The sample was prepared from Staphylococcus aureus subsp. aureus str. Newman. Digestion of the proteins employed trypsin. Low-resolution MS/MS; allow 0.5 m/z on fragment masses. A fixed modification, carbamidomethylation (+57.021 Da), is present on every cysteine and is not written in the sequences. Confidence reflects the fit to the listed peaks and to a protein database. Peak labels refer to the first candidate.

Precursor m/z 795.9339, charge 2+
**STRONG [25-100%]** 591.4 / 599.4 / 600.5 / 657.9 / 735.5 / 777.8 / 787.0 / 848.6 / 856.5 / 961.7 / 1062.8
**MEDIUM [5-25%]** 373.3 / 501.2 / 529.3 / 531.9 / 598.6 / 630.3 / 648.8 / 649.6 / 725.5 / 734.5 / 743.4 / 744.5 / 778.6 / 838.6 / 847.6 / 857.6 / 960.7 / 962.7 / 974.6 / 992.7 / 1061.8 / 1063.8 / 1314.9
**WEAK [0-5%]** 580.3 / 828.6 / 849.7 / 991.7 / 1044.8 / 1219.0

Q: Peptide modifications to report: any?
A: Yes, this peptide has a heavy SILAC label on K8 and a heavy SILAC label on R13.

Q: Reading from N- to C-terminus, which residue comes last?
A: The residue is arginine (R).

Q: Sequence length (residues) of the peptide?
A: Number of residues: 13.

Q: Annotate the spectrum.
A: 373.3 = y3, 599.4 = y5, 735.5 = y6, 848.6 = y7, 961.7 = y8, 1062.8 = y9, 531.9 = y9(2+), 1314.9 = y11, 657.9 = y11(2+), 529.3 = b4, 630.3 = b5, 743.4 = b6, 856.5 = b7, 992.7 = b8, 1044.8 = y9-H2O, 725.5 = b6-H2O, 838.6 = b7-H2O, 974.6 = b8-H2O, 501.2 = a4, 828.6 = a7, 787.0 = p-H2O(2+), 744.5 = b6 iso1, 849.7 = y7 iso1, 857.6 = b7 iso1, 962.7 = y8 iso1, 1063.8 = y9 iso1

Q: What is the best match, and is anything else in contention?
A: YIDHTLLK[Label:13C(6)15N(2)]PESTR[Label:13C(6)15N(4)] 99%